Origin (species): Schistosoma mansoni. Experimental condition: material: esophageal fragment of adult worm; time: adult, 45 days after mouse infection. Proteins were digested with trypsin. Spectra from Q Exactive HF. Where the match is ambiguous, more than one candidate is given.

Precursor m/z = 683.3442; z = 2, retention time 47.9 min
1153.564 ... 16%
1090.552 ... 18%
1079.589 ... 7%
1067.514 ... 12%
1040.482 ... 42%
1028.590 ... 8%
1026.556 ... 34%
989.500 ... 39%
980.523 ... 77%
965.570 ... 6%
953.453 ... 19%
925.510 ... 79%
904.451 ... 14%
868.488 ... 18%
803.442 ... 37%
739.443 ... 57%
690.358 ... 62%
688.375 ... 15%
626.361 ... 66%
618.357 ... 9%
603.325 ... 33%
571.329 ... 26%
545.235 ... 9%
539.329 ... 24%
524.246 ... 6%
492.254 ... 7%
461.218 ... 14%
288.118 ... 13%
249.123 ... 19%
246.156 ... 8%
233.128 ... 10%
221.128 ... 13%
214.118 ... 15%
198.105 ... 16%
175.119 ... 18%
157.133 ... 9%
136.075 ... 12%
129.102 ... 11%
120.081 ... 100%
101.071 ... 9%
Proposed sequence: GAFTGEISPAM(ox)IR
Assignment confidence: 0.99
Mods: oxidation on M11 | Chemical formula: C59H96N16O19S | Theoretical neutral mass: 1364.6758 Da | Intensity explained: 61% | Source protein: Triosephosphate isomerase (TPI, P48501) | Organism: Schistosoma mansoni | Neutral mass: 1364.674 Da
Fragment assignments:
a2: 101.071
imm(F): 120.081
y1: 175.119
internal TGE: 288.118
y5-CH4SO: 539.329
b6-H2O: 545.235
y5: 603.325
y6-CH4SO: 626.361
y6: 690.358
y7-CH4SO: 739.443
y7: 803.442
y8-CH4SO: 868.488
y9-CH4SO: 925.510
y9: 989.500
y10-CH4SO: 1026.556
y10: 1090.552